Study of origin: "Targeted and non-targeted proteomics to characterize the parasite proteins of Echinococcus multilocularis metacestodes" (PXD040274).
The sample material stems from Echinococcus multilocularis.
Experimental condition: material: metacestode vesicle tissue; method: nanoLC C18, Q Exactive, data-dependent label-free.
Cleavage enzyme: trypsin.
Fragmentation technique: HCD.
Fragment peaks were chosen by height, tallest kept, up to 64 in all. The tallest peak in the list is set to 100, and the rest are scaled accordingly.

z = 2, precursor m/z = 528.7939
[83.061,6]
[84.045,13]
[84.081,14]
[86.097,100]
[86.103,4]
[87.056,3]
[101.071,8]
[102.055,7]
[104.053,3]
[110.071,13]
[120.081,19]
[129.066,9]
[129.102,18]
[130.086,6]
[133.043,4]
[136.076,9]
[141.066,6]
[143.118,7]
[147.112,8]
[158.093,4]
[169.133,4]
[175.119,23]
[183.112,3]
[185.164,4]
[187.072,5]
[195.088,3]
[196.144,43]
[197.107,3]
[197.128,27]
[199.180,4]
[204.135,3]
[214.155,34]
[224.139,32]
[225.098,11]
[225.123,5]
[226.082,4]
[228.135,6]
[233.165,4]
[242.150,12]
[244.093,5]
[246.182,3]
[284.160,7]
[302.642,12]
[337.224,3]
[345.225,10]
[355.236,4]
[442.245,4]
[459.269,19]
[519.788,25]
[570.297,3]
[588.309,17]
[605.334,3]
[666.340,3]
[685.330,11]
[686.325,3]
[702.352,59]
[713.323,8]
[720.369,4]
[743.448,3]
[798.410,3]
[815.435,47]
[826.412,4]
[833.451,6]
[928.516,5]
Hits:
  QLINENGLR [99%]
Elemental formula: C44H77N15O15
Calculated mass: 1055.5724 Da
Error: +0.8 ppm
Share of listed intensity explained: 61%
Organism: Echinococcus multilocularis
Explained peaks:
[83.061,6] "?"
[84.045,13] "immonium E-H2O"
[84.081,14] "?"
[86.097,100] "immonium L/I"
[86.103,4] "?"
[87.056,3] "immonium N"
[101.071,8] "a1"
[102.055,7] "immonium E"
[104.053,3] "?"
[110.071,13] "?"
[120.081,19] "?"
[129.066,9] "?"
[129.102,18] "?"
[130.086,6] "?"
[133.043,4] "?"
[136.076,9] "?"
[141.066,6] "?"
[143.118,7] "?"
[147.112,8] "?"
[158.093,4] "y1-NH3"
[169.133,4] "?"
[175.119,23] "y1"
[183.112,3] "?"
[185.164,4] "?"
[187.072,5] "?"
[195.088,3] "?"
[196.144,43] "?"
[197.107,3] "?"
[197.128,27] "?"
[199.180,4] "?"
[204.135,3] "?"
[214.155,34] "a2"
[224.139,32] "b2-H2O"
[225.098,11] "?"
[225.123,5] "b2-NH3"
[226.082,4] "internal-NE-H2O"
[228.135,6] "internal-IN"
[233.165,4] "?"
[242.150,12] "b2"
[244.093,5] "internal-NE"
[246.182,3] "?"
[284.160,7] "?"
[302.642,12] "?"
[337.224,3] "b3-H2O"
[345.225,10] "y3"
[355.236,4] "b3"
[442.245,4] "y4-NH3"
[459.269,19] "y4"
[519.788,25] "precursor-H2O++"
[570.297,3] "y5-H2O"
[588.309,17] "y5"
[605.334,3] "?"
[666.340,3] "?"
[685.330,11] "y6-NH3"
[686.325,3] "?"
[702.352,59] "y6"
[713.323,8] "?"
[720.369,4] "?"
[743.448,3] "?"
[798.410,3] "y7-NH3"
[815.435,47] "y7"
[826.412,4] "?"
[833.451,6] "?"
[928.516,5] "y8"